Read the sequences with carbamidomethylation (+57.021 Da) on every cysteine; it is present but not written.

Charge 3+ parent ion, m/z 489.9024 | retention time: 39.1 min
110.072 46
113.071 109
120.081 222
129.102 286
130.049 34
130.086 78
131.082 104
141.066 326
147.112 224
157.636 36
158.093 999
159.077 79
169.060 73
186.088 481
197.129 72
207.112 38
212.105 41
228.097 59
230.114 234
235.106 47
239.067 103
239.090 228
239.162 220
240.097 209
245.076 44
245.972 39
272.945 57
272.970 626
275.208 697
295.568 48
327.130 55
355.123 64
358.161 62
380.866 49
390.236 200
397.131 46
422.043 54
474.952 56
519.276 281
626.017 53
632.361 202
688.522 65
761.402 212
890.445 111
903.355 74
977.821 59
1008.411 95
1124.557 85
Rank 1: NASASFQ(+0.98)ELEDKK
ID confidence: 99%
PTMs: deamidation on Q7
Molecular formula: C62H98N16O25
Calculated monoisotopic mass: 1466.6889 Da
Explained intensity: 67%
Bonds covered: 9 of 12
Protein match: DnaJ homolog subfamily C member 2 (DNAJC2, Q99543)
Residues: 45-57
Species: Homo sapiens
Neutral mass: 1466.685 Da
Stretches of unproven order: N1-A2, S3-A4, S5-F6
Matched peaks:
110.072 46 none
113.071 109 none
120.081 222 Imm-F
129.102 286 y1-18
130.049 34 none
130.086 78 y1-17
131.082 104 internal AS-28
141.066 326 internal AS-18
147.112 224 y1
157.636 36 none
158.093 999 a2
159.077 79 internal AS
169.060 73 b2-17
186.088 481 b2
197.129 72 none
207.112 38 internal SF-28
212.105 41 none
228.097 59 none
230.114 234 internal ASA
235.106 47 internal SF
239.067 103 none
239.090 228 none
239.162 220 none
240.097 209 none
245.076 44 internal ED
245.972 39 none
272.945 57 none
272.970 626 none
275.208 697 y2
295.568 48 none
327.130 55 b4-17
355.123 64 none
358.161 62 internal LED
380.866 49 none
390.236 200 y3
397.131 46 none
422.043 54 none
474.952 56 none
519.276 281 y4
626.017 53 none
632.361 202 y5
688.522 65 none
761.402 212 y6
890.445 111 y7
903.355 74 none
977.821 59 none
1008.411 95 none
1124.557 85 y9

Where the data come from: Material from Homo sapiens was analysed. Protease used: trypsin. The fragments were produced by HCD.